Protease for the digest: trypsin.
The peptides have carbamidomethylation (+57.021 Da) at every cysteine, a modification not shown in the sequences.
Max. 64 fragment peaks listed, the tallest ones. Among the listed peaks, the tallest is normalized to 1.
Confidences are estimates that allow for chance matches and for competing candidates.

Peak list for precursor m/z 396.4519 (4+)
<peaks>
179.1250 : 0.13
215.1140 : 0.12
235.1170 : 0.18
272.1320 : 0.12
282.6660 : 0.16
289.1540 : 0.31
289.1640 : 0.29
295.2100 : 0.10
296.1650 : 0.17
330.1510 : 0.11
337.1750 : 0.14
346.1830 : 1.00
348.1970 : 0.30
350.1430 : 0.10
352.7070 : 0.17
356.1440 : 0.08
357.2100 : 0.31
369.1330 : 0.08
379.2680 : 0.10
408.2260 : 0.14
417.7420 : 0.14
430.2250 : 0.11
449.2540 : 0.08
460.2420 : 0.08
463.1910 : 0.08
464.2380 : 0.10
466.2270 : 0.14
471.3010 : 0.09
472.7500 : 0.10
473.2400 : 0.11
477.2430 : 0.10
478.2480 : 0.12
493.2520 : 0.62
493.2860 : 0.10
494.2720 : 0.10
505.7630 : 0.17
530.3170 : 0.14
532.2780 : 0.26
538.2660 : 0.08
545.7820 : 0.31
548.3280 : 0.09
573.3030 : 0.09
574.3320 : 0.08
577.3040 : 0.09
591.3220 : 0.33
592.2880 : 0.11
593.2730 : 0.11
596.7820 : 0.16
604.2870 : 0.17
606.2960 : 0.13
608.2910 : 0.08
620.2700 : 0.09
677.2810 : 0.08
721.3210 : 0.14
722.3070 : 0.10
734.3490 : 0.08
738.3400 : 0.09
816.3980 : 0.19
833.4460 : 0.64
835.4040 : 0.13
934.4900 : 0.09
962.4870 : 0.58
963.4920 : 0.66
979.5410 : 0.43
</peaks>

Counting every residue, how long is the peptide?
Length: 14 residues.

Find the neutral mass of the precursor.
It is 1581.778 Da, since (m/z − 1.00728) × 4 gives that value.

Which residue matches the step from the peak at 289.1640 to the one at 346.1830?
The gap equals 57.0190 and corresponds to glycine (G), which has a residue mass of 57.0215.

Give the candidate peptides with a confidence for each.
KLDPHIEEQFGGGR
Probability correct: 99%
Not ruled out: nothing close

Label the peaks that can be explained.
ion	m/z
y(3)	289.1640
y(4)	346.1830
y(5)	493.2520
b(3)	357.2100
b(5)	591.3220
b(5)^2	296.1650
b(6)^2	352.7070
b(7)	833.4460
b(8)	962.4870
b(9)^2	545.7820
y(2)-NH3	215.1140
y(3)-NH3	272.1320
y(6)-NH3	604.2870
b(5)-H2O	573.3030
b(7)-H2O^2	408.2260
b(8)-H2O^2	472.7500
b(8)-NH3^2	473.2400
a(8)	934.4900
internal PH	235.1170
internal DPH	350.1430
internal PHIE	477.2430
internal PHIEEQ	734.3490
b(8) iso1	963.4920

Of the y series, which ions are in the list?
y3, y4 and y5.

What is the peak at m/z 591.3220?
Ion b(5) is the peak at m/z 591.3220: the first 5 residues (KLDPH), charge 1+.

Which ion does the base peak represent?
The peak at m/z 346.1830 comes from y(4), that is, the last 4 residues (GGGR), charge 1+.